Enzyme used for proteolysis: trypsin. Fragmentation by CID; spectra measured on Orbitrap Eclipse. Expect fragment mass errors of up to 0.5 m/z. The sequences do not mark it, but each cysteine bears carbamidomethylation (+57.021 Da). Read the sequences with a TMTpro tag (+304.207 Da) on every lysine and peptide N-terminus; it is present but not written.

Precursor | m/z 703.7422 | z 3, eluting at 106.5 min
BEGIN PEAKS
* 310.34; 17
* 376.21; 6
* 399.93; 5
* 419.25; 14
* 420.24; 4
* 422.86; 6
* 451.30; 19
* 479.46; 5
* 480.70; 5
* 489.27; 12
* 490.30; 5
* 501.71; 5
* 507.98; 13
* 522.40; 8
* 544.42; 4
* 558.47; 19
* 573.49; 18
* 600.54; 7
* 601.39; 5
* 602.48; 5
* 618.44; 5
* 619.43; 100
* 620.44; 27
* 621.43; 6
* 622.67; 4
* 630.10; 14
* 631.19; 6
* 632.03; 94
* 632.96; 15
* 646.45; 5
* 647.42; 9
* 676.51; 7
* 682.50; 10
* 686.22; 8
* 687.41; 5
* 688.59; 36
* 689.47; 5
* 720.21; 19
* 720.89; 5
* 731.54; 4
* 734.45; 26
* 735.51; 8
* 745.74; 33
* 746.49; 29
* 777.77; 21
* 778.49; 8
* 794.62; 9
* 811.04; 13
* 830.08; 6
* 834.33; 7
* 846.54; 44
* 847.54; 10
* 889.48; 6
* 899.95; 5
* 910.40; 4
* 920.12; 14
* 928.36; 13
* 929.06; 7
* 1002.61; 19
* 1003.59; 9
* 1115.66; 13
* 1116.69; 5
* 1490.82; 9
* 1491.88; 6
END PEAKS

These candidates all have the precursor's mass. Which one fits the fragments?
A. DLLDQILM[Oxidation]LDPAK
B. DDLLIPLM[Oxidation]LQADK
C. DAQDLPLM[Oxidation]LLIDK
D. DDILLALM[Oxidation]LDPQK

A
Count the b and y ions that match: 12 for A, 4 for B, 9 for C and 5 for D.

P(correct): 99%
Fragment annotation:
y3+	619.43
b8++	632.03
b9++	688.59
b10++	745.74
y3+ isotope	620.44
y4+	734.45
b7++	558.47
b6+	1002.61
y1+	451.30
y3++	310.34
b7+	1115.66
y6-NH3++ or y6-H2O++	489.27
y5+	847.54
b6+ isotope	1003.59
b11++	794.62
b10+	1490.82
y4+ isotope	735.51
y2+	522.40
b10+ isotope	1491.88
b12++	830.08
b5+	889.48
b7+ isotope	1116.69
b6++	501.71
b3+	646.45
a3+	618.44